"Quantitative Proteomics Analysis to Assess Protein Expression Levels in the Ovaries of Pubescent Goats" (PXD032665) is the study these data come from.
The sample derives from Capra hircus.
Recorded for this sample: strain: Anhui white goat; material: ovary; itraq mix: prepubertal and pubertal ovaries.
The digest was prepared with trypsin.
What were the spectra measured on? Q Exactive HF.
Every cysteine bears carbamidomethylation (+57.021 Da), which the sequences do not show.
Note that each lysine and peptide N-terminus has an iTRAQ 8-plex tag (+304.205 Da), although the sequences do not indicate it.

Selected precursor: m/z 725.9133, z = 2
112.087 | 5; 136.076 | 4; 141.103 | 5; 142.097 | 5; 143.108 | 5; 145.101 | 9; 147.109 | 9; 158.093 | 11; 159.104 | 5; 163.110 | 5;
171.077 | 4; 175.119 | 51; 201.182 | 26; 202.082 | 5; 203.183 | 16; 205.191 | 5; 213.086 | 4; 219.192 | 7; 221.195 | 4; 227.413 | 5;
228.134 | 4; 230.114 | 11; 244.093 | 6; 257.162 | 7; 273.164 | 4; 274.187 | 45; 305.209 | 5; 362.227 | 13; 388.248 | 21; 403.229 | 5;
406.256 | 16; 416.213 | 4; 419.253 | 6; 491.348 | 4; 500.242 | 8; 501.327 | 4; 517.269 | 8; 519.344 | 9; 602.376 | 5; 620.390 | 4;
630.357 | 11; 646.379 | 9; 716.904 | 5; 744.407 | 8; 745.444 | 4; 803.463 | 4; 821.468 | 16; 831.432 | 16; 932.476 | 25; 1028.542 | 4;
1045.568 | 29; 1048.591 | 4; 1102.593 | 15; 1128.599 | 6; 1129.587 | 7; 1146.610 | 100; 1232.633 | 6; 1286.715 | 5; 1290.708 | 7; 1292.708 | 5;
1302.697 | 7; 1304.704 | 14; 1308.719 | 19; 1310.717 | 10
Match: TLTSNLNEVR (prob. 0.99)
Molecular formula: C54[13C]7H107N18[15N]O21; Mass error: +1.8 ppm; Share of listed intensity explained: 45%; Backbone bonds with an ion: 9 of 9; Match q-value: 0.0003; Observed mass: 1449.812 Da; Stretches of unproven order: none
Fragment annotation:
m/z 175.12: y1+
m/z 274.19: y2+
m/z 403.23: y3+
m/z 517.27: y4+
m/z 630.36: y5+
m/z 744.41: y6+
m/z 831.43: y7+
m/z 416.21: y7++
m/z 932.48: y8+
m/z 1045.57: y9+
m/z 406.26: b1+
m/z 519.34: b2+
m/z 620.39: b3+
m/z 821.47: b5+
m/z 1048.59: b7+
m/z 158.09: y1-NH3+
m/z 257.16: y2-NH3+
m/z 500.24: y4-NH3+
m/z 1028.54: y9-NH3+
m/z 501.33: b2-H2O+
m/z 602.38: b3-H2O+
m/z 803.46: b5-H2O+
m/z 491.35: a2+
m/z 716.90: precursor-H2O++
m/z 202.08: internal SN
m/z 228.13: internal NL
m/z 244.09: internal NE
m/z 112.09: imm(R-NH3)